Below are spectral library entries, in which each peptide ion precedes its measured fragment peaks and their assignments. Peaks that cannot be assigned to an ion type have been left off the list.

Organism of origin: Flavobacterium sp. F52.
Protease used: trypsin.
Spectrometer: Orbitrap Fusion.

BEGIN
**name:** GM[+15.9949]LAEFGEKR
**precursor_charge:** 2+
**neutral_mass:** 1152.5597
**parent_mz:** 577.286
836.4211: 1000 (y7)
765.3872: 782 (y6)
636.3436: 715 (y5)
949.5078: 585 (y8)
545.2853: 379 (precursor-64^2+)
489.2759: 316 (y4)
475.2561: 248 (y8^2+)
318.1490: 172 (b3)
548.7733: 64 (y9^2+)
747.3768: 64 (y6-18)
374.1937: 55 (y6-18^2+)
303.2165: 49 (y2)
518.2247: 44 (b5)
748.3676: 41 (y6-17)
205.0657: 39 (b2)
432.2516: 39 (y3)
931.4911: 38 (y8-18)
619.3163: 33 (y5-17)
418.7125: 28 (y7^2+)
END
Conf.: high